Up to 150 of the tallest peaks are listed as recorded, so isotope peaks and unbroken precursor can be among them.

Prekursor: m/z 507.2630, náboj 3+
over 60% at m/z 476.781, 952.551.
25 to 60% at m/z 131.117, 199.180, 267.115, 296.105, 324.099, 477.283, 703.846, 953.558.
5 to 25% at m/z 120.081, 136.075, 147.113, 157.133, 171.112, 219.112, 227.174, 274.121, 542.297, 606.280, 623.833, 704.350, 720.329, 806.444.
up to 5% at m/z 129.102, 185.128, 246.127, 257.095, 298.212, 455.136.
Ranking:
- LC(cam)YMPLLRNPDK (high, 90%)
Modified residues: carbamidomethylation on C2; Molecular formula: C67H110N18O18S2; Theoretical neutral mass: 1518.7687 Da; Precursor error: -1.0 ppm; Share of listed intensity explained: 71%; Backbone bonds with an ion: 5 of 11; Protein: Glutamate--tRNA ligase (gltX, Q88LF6); Location: 238-249; Species: Pseudomonas putida; Observed mass: 1518.767 Da
Peak identities:
147.113 y1
952.551 y8
476.781 y8²⁺
542.297 y9²⁺
623.833 y10²⁺
703.846 y11²⁺
274.121 b2
129.102 y1-H2O
246.127 a2
199.180 int(LL-CO)
227.174 int(LL)
296.105 int(C(cam)Y-CO)
324.099 int(C(cam)Y)
455.136 int(C(cam)YM)
136.075 immonium Y
477.283 y8²⁺ M+1
704.350 y11²⁺ M+1
953.558 y8 M+1

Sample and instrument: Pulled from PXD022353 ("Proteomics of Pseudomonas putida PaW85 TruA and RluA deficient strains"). The sample material stems from Pseudomonas putida KT2440. Sample conditions: strain: PaW85 (KT2440 isogenic); material: whole cells; genotype: rluA deletion; medium: M9 glucose + casamino acids; time: mid-log phase. The peptides come from proteins digested with trypsin. Mass spectrometer used: LTQ Orbitrap XL.